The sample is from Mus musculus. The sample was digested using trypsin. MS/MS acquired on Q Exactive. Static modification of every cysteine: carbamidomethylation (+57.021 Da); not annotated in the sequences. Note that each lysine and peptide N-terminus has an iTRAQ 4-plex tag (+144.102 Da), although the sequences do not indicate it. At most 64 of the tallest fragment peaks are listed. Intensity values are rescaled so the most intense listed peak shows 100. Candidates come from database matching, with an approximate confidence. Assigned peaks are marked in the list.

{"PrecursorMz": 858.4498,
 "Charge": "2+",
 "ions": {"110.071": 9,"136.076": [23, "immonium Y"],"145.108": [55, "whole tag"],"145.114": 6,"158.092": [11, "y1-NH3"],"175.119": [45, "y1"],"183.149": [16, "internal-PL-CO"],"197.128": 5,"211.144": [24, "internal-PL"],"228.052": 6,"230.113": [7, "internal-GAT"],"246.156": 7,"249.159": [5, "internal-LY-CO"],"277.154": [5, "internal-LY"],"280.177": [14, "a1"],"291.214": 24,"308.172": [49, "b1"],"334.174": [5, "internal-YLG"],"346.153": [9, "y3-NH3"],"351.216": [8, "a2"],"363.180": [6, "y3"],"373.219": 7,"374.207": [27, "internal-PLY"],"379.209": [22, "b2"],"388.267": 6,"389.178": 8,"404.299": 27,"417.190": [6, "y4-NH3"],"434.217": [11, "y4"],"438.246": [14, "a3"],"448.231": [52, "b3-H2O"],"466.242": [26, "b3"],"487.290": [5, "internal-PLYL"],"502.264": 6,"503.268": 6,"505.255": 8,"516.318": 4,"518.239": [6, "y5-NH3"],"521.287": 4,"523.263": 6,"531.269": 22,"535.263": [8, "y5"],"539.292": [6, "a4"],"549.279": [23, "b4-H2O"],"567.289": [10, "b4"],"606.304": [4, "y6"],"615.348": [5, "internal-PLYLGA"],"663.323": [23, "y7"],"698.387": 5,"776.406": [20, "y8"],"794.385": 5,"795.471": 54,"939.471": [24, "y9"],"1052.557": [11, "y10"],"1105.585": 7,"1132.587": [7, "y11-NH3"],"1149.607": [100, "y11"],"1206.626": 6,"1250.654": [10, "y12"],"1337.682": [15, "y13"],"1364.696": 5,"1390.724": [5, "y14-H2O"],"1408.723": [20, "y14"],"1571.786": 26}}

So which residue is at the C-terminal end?
Arginine, written R.

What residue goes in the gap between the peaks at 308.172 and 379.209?
The difference is 71.037, which corresponds to alanine (A), residue mass 71.037.

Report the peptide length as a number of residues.
The peptide is 15 residues long.

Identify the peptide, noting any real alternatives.
YASTPLYLGATAGMR, 99%

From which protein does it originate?
Ectonucleoside triphosphate diphosphohydrolase 2 (Entpd2, O55026), residues 112 to 126.

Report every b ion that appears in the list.
b1, b2, b3 and b4.

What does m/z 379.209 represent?
The ion b2 gives the peak at m/z 379.209; it corresponds to the first 2 residues (YA), charge 1+.